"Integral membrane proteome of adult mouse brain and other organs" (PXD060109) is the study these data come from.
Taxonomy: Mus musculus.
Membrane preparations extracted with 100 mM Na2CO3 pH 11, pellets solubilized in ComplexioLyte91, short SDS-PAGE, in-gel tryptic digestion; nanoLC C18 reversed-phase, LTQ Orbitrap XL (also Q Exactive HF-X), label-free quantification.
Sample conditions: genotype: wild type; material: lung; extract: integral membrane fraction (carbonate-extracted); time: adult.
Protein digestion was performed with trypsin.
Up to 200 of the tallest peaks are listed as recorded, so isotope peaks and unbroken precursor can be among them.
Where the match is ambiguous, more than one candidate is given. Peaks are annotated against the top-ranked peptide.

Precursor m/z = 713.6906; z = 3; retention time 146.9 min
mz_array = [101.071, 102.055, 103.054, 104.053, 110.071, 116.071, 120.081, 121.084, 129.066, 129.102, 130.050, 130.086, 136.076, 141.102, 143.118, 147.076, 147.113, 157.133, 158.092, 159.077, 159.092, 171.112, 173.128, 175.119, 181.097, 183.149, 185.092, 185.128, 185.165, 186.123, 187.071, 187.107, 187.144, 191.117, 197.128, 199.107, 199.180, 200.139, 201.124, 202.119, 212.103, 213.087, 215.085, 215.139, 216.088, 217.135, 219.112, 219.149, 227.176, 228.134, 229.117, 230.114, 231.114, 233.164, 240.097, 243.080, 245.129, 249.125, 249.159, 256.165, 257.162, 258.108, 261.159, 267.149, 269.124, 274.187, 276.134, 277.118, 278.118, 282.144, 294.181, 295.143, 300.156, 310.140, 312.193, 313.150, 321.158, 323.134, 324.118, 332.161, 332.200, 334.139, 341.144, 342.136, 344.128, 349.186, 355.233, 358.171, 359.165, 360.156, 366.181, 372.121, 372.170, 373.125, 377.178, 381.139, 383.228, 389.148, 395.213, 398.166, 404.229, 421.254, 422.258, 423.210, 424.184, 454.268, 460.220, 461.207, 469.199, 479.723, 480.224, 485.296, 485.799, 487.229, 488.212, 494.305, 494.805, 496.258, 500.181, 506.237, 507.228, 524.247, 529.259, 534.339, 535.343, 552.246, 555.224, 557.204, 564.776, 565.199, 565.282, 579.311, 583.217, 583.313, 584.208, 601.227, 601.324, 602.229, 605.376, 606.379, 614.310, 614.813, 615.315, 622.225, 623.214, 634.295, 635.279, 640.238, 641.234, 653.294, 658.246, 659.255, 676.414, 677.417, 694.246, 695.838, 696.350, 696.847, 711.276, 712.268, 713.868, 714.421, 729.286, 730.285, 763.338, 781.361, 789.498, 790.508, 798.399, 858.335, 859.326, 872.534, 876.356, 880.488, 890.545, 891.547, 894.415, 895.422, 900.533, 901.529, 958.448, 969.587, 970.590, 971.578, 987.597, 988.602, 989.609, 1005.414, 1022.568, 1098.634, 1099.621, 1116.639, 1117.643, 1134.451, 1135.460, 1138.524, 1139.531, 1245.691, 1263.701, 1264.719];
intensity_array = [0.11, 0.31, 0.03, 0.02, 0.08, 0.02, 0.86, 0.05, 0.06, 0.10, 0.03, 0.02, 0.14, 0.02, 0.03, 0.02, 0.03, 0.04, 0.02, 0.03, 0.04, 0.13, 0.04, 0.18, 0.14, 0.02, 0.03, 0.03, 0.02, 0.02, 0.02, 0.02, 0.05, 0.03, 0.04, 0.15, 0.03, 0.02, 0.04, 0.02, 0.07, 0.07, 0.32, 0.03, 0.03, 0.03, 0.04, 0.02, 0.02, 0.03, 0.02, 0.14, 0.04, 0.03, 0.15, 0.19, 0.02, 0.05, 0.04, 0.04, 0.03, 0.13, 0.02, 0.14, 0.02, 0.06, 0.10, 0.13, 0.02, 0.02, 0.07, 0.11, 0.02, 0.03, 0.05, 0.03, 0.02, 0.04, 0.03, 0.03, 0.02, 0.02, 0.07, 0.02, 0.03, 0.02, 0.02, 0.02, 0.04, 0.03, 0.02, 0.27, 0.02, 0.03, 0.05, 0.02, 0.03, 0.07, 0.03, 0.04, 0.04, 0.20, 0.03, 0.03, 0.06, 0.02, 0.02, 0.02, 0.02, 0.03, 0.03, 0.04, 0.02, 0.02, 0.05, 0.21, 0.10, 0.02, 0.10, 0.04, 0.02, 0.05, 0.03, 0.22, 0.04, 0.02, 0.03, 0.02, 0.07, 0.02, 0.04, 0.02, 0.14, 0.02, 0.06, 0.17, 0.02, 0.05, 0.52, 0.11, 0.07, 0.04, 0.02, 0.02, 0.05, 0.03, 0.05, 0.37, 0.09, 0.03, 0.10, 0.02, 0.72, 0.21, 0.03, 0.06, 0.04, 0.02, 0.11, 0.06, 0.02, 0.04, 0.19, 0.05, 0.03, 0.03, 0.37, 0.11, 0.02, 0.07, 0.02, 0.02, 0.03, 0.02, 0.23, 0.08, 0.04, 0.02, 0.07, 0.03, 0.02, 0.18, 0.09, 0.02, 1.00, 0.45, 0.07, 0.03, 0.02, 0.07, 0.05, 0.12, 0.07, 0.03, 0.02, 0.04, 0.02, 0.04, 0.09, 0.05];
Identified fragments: 175.12: y1 +R | 274.19: y2 +V | 421.25: y3 +F | 534.34: y4 +L | 605.38: y5 +A | 676.41: y6 +A | 789.50: y7 +L | 890.55: y8 +T | 987.60: y9 +P | 494.31: y9++ | 1116.64: y10 +E | 1263.70: y11 +F | 243.08: b2 +C(+39.99)V | 372.12: b3 +E | 500.18: b4 +Q | 601.23: b5 +T | 658.25: b6 +G | 729.29: b7 +A | 876.36: b8 +F | 158.09: y1-NH3 | 257.16: y2-NH3 | 404.23: y3-NH3 | 872.53: y8-H2O | 969.59: y9-H2O | 485.30: y9-H2O++ | 1098.63: y10-H2O | 1099.62: y10-NH3 | 1245.69: y11-H2O | 583.22: b5-H2O | 640.24: b6-H2O | 711.28: b7-H2O | 859.33: b8-NH3 | 1005.41: b9-H2O | 1134.45: b10-H2O | 215.09: a2 | 344.13: a3 | 129.07: int. GA | 157.13: int. LA-CO | 159.08: int. TG | 171.11: int. PT-CO | 181.10: int. PT-H2O | 185.13: int. LA | 187.14: int. TL-CO | 191.12: int. AF-CO | 197.13: int. TL-H2O | 199.11: int. PT | 201.12: int. VE-CO | 202.12: int. QT-CO | 212.10: int. QT-H2O | 215.14: int. TL | 219.11: int. AF | 229.12: int. VE | 230.11: int. QT | 233.16: int. LF-CO | 240.10: int. EQ-H2O | 249.13: int. FE-CO | 256.17: int. LAA | 258.11: int. EQ | 261.16: int. LF | 267.15: int. FF-CO | 276.13: int. GAF | 277.12: int. FE | 294.18: int. PTL-H2O | 295.14: int. FF | 312.19: int. PTL | 358.17: int. QTGA | 366.18: int. AFF | 377.18: int. TGAF | 383.23: int. PTLA | 424.18: int. FFE | 454.27: int. PTLAA | 101.07: imm(Q) | 102.06: imm(E) | 120.08: imm(F) | 121.08: imm(F) 13C | 216.09: a2 13C | 278.12: int. FE 13C | 373.13: b3 13C | 422.26: y3 13C | 485.80: y9-H2O++ 13C | 494.81: y9++ 13C | 535.34: y4 13C | 602.23: b5 13C | 606.38: y5 13C | 659.26: b6 13C | 677.42: y6 13C | 730.29: b7 13C | 790.51: y7 13C | 891.55: y8 13C | 970.59: y9-H2O 13C | 988.60: y9 13C | 989.61: y9 13C2 | 1117.64: y10 13C | 1135.46: b10-H2O 13C
Matches: {"C(+39.99)VEQTGAFFEPTLAALFVR": "75%", "anything else": "25%"}
Observed mass: 2138.050 Da